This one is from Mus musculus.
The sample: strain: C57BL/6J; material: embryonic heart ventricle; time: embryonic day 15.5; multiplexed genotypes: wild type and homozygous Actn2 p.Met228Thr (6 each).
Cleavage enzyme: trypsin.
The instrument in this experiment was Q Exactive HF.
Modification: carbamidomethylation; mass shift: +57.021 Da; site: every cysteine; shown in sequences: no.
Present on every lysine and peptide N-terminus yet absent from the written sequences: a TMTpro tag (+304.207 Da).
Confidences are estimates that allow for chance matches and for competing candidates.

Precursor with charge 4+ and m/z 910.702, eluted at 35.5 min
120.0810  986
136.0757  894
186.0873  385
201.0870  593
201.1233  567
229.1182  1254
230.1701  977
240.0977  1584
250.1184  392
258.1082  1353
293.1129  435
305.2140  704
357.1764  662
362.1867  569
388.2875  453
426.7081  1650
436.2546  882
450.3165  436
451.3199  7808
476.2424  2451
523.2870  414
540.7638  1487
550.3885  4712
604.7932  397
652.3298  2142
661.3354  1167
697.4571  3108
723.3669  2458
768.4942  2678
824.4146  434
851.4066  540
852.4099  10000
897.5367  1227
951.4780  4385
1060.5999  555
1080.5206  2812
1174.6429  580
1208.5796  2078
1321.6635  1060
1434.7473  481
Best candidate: MSEAEVEQLLSGQEDANGCINYEAFVK
Confidence: 0.99
Chemical formula: C144[13C]14H249N35[15N]4O54S2
Monoisotopic mass: 3638.7730 Da
Explained intensity: 84%
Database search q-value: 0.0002
Observed mass: 3638.779 Da
Order not fixed by the main ion series: S11-I20
Fragment ions: 451.3199 y1; 550.3885 y2; 697.4571 y3; 768.4942 y4; 897.5367 y5; 1060.5999 y6; 1174.6429 y7; 436.2546 b1; 523.2870 b2; 652.3298 b3; 723.3669 b4; 852.4099 b5; 951.4780 b6; 1080.5206 b7; 1208.5796 b8; 1321.6635 b9; 1434.7473 b10; 824.4146 a5; 186.0873 int. GQ; 201.0870 int. EA; 201.1233 int. LS; 229.1182 int. EV; 240.0977 int. EQ-H2O; 258.1082 int. EQ; 293.1129 int. YE; 357.1764 int. VEQ; 120.0810 imm(F); 136.0757 imm(Y); 305.2140 tag ion